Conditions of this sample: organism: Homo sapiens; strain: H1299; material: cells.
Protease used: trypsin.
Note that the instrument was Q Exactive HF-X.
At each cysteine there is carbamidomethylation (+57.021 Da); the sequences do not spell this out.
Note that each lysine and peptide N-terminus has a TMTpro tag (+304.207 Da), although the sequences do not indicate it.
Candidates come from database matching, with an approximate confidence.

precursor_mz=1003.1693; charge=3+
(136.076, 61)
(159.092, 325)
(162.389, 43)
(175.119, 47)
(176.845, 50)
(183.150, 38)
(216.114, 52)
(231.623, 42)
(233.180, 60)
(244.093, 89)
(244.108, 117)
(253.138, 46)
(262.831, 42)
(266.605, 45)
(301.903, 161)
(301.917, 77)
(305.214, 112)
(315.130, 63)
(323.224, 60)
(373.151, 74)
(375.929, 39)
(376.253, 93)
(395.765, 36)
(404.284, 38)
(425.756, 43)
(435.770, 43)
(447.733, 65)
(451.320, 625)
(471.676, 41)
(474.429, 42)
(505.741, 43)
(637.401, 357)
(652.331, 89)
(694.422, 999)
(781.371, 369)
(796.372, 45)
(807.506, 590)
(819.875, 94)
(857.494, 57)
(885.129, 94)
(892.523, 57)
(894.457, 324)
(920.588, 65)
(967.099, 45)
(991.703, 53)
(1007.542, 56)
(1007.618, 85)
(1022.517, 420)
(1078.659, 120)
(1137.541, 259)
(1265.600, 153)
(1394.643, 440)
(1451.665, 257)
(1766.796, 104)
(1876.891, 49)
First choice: AM[+15.9949]EELQDQEGWEYASLIGWK 99%
Calculated mass: 3006.4930 Da | Mass error: -2.3 ppm | Intensity explained: 79% | Observed mass: 3006.486 Da
Ion assignments:
(136.076, 61) [Imm-Y]
(159.092, 325) [Imm-W]
(162.389, 43) [?]
(175.119, 47) [?]
(176.845, 50) [?]
(183.150, 38) [?]
(216.114, 52) [internal GW-CO]
(231.623, 42) [?]
(233.180, 60) [?]
(244.093, 89) [internal QD]
(244.108, 117) [internal GW]
(253.138, 46) [?]
(262.831, 42) [?]
(266.605, 45) [?]
(301.903, 161) [?]
(301.917, 77) [?]
(305.214, 112) [cleaved tag]
(315.130, 63) [internal QEG]
(323.224, 60) [?]
(373.151, 74) [internal EGW]
(375.929, 39) [?]
(376.253, 93) [b1]
(395.765, 36) [?]
(404.284, 38) [?]
(425.756, 43) [?]
(435.770, 43) [?]
(447.733, 65) [?]
(451.320, 625) [y1]
(471.676, 41) [?]
(474.429, 42) [?]
(505.741, 43) [?]
(637.401, 357) [y2]
(652.331, 89) [b3]
(694.422, 999) [y3]
(781.371, 369) [b4]
(796.372, 45) [?]
(807.506, 590) [y4]
(819.875, 94) [?]
(857.494, 57) [?]
(885.129, 94) [?]
(892.523, 57) [?]
(894.457, 324) [b5]
(920.588, 65) [y5]
(967.099, 45) [?]
(991.703, 53) [?]
(1007.542, 56) [?]
(1007.618, 85) [y6]
(1022.517, 420) [b6]
(1078.659, 120) [y7]
(1137.541, 259) [b7]
(1265.600, 153) [b8]
(1394.643, 440) [b9]
(1451.665, 257) [b10]
(1766.796, 104) [b12]
(1876.891, 49) [?]